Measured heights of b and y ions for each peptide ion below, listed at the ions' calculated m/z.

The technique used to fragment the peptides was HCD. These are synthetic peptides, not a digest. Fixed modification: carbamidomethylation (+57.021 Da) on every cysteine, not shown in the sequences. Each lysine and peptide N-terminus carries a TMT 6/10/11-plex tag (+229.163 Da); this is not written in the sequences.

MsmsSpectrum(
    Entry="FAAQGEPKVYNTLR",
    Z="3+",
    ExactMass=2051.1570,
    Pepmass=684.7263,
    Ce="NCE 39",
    x=[175.119, 195.129, 288.203, 377.239, 389.251, 448.276, 503.294, 519.313, 610.372, 644.377, 647.371, 666.357, 674.893, 693.911, 703.404, 704.393, 765.425, 767.433, 775.443, 802.952, 832.464, 833.435, 838.470, 882.988, 939.530, 1219.736, 1405.800],
    abundance=[80, 3, 12, 51, 8, 53, 9, 46, 100, 35, 31, 19, 4, 22, 15, 34, 12, 9, 18, 15, 23, 55, 24, 9, 18, 16, 4],
    ion=["y1", "y3²⁺", "y2", "b1", "y3", "b2", "y4", "b3", "y8²⁺", "b8²⁺", "b4", "y5", "y9²⁺", "b9²⁺", "y10²⁺", "b5", "y6", "y11²⁺", "b10²⁺", "y12²⁺", "b11²⁺", "b6", "y13²⁺", "b12²⁺", "b13²⁺", "y8", "y10"]
)

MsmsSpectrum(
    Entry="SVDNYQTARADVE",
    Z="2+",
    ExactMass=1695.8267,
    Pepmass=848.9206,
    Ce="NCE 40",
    x=[148.060, 247.129, 317.202, 416.271, 531.298, 589.294, 632.828, 645.341, 660.331, 668.346, 725.860, 761.379, 775.394, 808.404, 889.437, 936.462, 1037.510, 1052.501, 1108.547, 1166.544, 1281.571, 1380.639],
    abundance=[7, 8, 64, 28, 100, 8, 17, 70, 12, 5, 85, 12, 5, 40, 8, 26, 13, 10, 6, 47, 8, 6],
    ion=["y1", "y2", "b1", "b2", "b3", "y5", "b9²⁺", "b4", "y6", "b10²⁺", "b11²⁺", "y7", "b12²⁺", "b5", "y8", "b6", "b7", "y9", "b8", "y10", "y11", "y12"]
)

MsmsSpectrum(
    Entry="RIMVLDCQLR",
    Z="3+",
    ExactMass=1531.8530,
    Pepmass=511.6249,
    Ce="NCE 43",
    x=[175.119, 193.639, 250.181, 288.203, 315.702, 365.236, 386.271, 416.262, 421.778, 479.291, 559.307, 574.302, 576.292, 623.336, 630.396, 679.878, 691.319, 729.464, 804.403, 842.548, 903.472, 957.575, 1034.512],
    abundance=[69, 25, 6, 9, 19, 55, 8, 8, 17, 100, 12, 39, 57, 8, 8, 3, 38, 6, 23, 3, 8, 7, 4],
    ion=["y1", "b1²⁺", "b2²⁺", "y2", "b3²⁺", "b4²⁺", "b1", "y3", "b5²⁺", "b6²⁺", "b7²⁺", "y9²⁺", "y4", "b8²⁺", "b3", "b9²⁺", "y5", "b4", "y6", "b5", "y7", "b6", "y8"]
)

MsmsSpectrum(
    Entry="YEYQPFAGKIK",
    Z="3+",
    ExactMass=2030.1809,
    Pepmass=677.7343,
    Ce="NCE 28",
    x=[376.276, 393.234, 423.812, 452.323, 487.842, 489.360, 522.276, 561.376, 609.902, 673.932, 685.339, 755.463, 771.922, 813.398, 819.985, 828.464, 903.639, 974.676, 1057.519, 1128.556, 1218.797],
    abundance=[26, 19, 7, 23, 19, 19, 34, 3, 100, 22, 20, 35, 23, 53, 23, 19, 12, 9, 5, 4, 9],
    ion=["y1", "b1", "y3²⁺", "y4²⁺", "y5²⁺", "y2", "b2", "y6²⁺", "y7²⁺", "y8²⁺", "b3", "y9²⁺", "b9²⁺", "b4", "y10²⁺", "b10²⁺", "y4", "y5", "b6", "b7", "y7"]
)

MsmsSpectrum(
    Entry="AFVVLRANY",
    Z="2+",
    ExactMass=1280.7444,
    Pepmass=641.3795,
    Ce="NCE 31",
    x=[301.207, 448.276, 458.303, 523.262, 547.344, 550.843, 636.346, 646.413, 735.415, 759.497, 834.483],
    abundance=[100, 39, 60, 11, 54, 65, 30, 100, 33, 33, 47],
    ion=["b1", "b2", "b6²⁺", "y4", "b3", "b8²⁺", "y5", "b4", "y6", "b5", "y7"]
)

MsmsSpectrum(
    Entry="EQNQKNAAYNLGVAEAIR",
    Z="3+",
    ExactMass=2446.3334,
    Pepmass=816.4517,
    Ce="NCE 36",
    x=[175.119, 288.203, 359.213, 359.240, 487.271, 488.283, 543.819, 559.320, 600.841, 636.359, 658.388, 671.878, 715.410, 729.373, 753.409, 810.431, 828.494, 859.991, 866.973, 895.484, 924.020, 942.537, 945.018, 980.536, 981.042, 1045.071, 1080.576, 1086.631, 1105.600, 1137.118, 1176.637, 1200.674, 1247.674, 1271.711, 1342.748, 1361.717, 1505.811],
    abundance=[97, 8, 17, 40, 21, 12, 36, 24, 69, 76, 24, 92, 56, 16, 45, 100, 27, 13, 31, 65, 9, 37, 28, 17, 29, 44, 13, 4, 41, 32, 32, 3, 20, 3, 3, 20, 3],
    ion=["y1", "y2", "b1", "y3", "b2", "y4", "b5²⁺", "y5", "b6²⁺", "b7²⁺", "y6", "b8²⁺", "y7", "b4", "b9²⁺", "b10²⁺", "y8", "y14²⁺", "b11²⁺", "b12²⁺", "y15²⁺", "y9", "b13²⁺", "b14²⁺", "y16²⁺", "y17²⁺", "b16²⁺", "b5", "y10", "b17²⁺", "y11", "b6", "y12", "b7", "b8", "y13", "b9"]
)

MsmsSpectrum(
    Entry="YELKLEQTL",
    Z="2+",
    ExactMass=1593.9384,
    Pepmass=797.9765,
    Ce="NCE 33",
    x=[132.102, 233.150, 361.208, 393.234, 490.251, 496.813, 522.276, 553.355, 617.876, 635.360, 681.905, 732.429, 960.593, 992.618, 1073.677, 1105.702, 1202.719, 1234.745],
    abundance=[3, 6, 4, 25, 1, 30, 34, 26, 100, 13, 95, 65, 11, 7, 14, 4, 13, 7],
    ion=["y1", "y2", "y3", "b1", "y4", "b4²⁺", "b2", "b5²⁺", "b6²⁺", "b3", "b7²⁺", "b8²⁺", "y6", "b4", "y7", "b5", "y8", "b6"]
)

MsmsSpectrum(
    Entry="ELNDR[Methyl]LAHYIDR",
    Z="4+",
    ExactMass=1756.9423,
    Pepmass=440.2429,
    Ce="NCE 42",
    x=[175.119, 290.146, 352.180, 359.213, 403.230, 436.245, 472.297, 492.787, 528.306, 529.299, 566.293, 586.340, 596.835, 700.376, 701.367, 703.352, 774.389, 871.484, 887.473],
    abundance=[100, 36, 4, 35, 71, 61, 15, 26, 28, 7, 51, 12, 8, 6, 30, 7, 2, 6, 2],
    ion=["y1", "y2", "y5²⁺", "b1", "y3", "b5²⁺", "b2", "b6²⁺", "b7²⁺", "y8²⁺", "y4", "b3", "b8²⁺", "y11²⁺", "b4", "y5", "y6", "b5", "y7"]
)